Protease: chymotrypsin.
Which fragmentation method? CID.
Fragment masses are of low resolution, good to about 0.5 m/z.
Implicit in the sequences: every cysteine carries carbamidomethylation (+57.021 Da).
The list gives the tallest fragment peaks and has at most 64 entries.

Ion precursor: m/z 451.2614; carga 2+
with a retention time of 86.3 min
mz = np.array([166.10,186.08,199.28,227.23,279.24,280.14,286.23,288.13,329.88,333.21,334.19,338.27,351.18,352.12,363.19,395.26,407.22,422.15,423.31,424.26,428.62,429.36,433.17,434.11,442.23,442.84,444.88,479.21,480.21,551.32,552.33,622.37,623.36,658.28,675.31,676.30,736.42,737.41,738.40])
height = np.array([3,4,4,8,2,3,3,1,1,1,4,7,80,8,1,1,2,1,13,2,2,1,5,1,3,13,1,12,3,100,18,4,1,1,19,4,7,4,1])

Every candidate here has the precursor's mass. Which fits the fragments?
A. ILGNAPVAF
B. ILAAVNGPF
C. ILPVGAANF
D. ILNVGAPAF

ILPVGAANF, labeled C. Matches among the b and y ions: 5 for A, 5 for B, 11 for C and 5 for D.

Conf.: almost certain
What each peak is:
| m/z | ion |
|---|---|
| 166.10 | y1 |
| 199.28 | a2 |
| 227.23 | b2 |
| 280.14 | y2 |
| 334.19 | y3-NH3 |
| 351.18 | y3 |
| 352.12 | y3 13C |
| 423.31 | b4 |
| 424.26 | b4 13C |
| 442.23 | p-H2O++ |
| 479.21 | y5 |
| 551.32 | b6 |
| 552.33 | b6 13C |
| 622.37 | b7 |
| 623.36 | b7 13C |
| 675.31 | y7 |
| 676.30 | y7 13C |
| 736.42 | b8 |
| 737.41 | b8 13C |